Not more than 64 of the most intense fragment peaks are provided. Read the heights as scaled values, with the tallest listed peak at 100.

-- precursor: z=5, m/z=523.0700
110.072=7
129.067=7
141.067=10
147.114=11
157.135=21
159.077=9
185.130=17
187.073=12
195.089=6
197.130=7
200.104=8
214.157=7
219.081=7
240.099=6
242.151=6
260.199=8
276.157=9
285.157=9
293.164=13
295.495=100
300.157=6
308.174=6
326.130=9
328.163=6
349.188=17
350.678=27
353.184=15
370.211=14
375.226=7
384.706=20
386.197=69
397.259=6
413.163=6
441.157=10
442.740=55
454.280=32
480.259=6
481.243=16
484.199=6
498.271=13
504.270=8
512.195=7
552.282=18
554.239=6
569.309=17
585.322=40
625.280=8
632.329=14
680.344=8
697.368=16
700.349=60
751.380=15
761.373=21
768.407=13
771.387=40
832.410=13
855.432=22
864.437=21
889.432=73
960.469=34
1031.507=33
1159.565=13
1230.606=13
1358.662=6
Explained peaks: 147.114 y1; 276.157 y2; 375.226 y3; 504.270 y4; 632.329 y5; 761.373 y6; 832.410 y7; 889.432 y8; 960.469 y9; 1031.507 y10; 1159.565 y11; 1230.606 y12; 1358.662 y13; 864.437 y16²⁺; 442.740 b7²⁺; 295.495 b7³⁺; 855.432 y16-H2O²⁺; 200.104 internal-AAG; 328.163 internal-QQA; 370.211 internal-QLQ; 498.271 internal-QLQQ
Proposed sequence: (carb)-RRAEAEKQLQQAQAAGAEQEVEK
Estimated confidence: high
PTMs: carbamylation on the N-terminus
Theoretical neutral mass: 2610.3110 Da
Matched intensity: 43%
From protein: Flap endonuclease 1 (FEN1, P39748)
Organism: Homo sapiens
Observed mass: 2610.314 Da

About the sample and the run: The sample is from Homo sapiens. The spectra were recorded with HCD fragmentation.